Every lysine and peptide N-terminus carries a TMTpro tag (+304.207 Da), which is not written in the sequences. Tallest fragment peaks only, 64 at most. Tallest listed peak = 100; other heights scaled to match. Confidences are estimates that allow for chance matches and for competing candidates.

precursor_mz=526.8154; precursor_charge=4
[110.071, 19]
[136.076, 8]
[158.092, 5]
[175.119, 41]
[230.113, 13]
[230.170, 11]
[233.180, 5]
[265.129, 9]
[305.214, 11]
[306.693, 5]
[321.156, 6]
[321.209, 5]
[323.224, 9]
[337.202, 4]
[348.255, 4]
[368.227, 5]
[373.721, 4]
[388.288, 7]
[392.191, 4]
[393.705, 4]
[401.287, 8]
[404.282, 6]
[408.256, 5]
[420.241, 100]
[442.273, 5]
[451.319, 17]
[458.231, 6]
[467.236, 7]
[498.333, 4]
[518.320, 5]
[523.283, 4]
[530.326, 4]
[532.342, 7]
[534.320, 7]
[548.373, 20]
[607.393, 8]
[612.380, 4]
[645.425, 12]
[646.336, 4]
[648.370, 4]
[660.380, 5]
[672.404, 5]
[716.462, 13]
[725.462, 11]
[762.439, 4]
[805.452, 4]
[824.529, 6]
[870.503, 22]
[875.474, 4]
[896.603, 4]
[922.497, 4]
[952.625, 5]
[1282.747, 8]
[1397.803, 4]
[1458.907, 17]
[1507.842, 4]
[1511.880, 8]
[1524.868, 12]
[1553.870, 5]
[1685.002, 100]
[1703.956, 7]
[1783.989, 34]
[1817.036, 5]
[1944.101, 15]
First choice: DPEKRPTAAELLR
Confidence: 0.99
PTMs: only the fixed ones
Formula: C80[13C]14H160N22[15N]4O27
Theoretical neutral mass: 2103.2297 Da
Error: +1.3 ppm
Share of listed intensity explained: 45%
Bond coverage: 8 of 12
Observed mass: 2103.232 Da
Stretches of unproven order: P2-E3, K4-R5, P6-T7
Peak labels: y(1)-17 at 158.09, y(1) at 175.12, intact tag at 305.21, y(3) at 401.29, b(1) at 420.24, y(4) at 530.33, b(3) at 646.34, y(6) at 672.40, y(8) at 870.50, y(10) at 1458.91, y(12) at 1685.00, b(10) at 1703.96, b(11) at 1817.04

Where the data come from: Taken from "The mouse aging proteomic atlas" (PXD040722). The biological material was derived from Mus musculus. Conditions of this sample: strain: C57BL/6J; genotype: wild type; mixed in run: ages 6, 15, 24 and 30 months. The digestion used trypsin. MS instrument: Orbitrap Fusion Lumos.